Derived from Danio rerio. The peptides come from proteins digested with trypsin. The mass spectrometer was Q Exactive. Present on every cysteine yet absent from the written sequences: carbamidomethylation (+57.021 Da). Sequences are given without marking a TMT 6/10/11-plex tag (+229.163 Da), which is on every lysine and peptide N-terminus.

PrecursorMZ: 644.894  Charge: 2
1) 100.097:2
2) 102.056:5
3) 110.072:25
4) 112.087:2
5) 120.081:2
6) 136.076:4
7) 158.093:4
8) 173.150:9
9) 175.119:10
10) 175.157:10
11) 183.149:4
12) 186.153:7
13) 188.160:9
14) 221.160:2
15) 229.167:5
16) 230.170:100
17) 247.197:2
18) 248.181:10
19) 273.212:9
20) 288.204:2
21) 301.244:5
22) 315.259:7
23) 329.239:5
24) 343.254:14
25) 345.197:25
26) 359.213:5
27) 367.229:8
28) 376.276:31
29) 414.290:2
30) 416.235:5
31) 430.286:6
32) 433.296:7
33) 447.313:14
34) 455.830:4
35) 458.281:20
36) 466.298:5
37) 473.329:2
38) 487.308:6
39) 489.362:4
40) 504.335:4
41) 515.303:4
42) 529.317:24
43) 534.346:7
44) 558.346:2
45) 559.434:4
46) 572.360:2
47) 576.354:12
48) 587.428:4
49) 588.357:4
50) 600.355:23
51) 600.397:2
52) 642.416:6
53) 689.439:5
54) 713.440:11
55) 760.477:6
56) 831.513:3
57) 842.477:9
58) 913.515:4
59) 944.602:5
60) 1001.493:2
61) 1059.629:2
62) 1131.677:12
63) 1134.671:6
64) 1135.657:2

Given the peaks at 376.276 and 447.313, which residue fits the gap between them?
Gap of 71.037 observed, consistent with residue mass 71.037 for alanine (A).

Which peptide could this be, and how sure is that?
DLAAIEAK
Estimated confidence: fairly confident, 95%

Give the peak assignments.
102.056 → Imm-E
230.170 → intact tag
345.197 → b(1)
376.276 → y(1)
430.286 → a(2)
447.313 → y(2)
458.281 → b(2)
529.317 → b(3)
558.346 → y(3)-18
572.360 → a(4)
576.354 → y(3)
600.355 → b(4)
689.439 → y(4)
713.440 → b(5)
760.477 → y(5)
831.513 → y(6)
842.477 → b(6)
913.515 → b(7)
944.602 → y(7)

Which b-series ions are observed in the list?
b1, b2, b3, b4, b5, b6 and b7.

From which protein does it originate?
Spectrin beta chain (sptbn1, A0AB13A3L2), residues 925 to 932.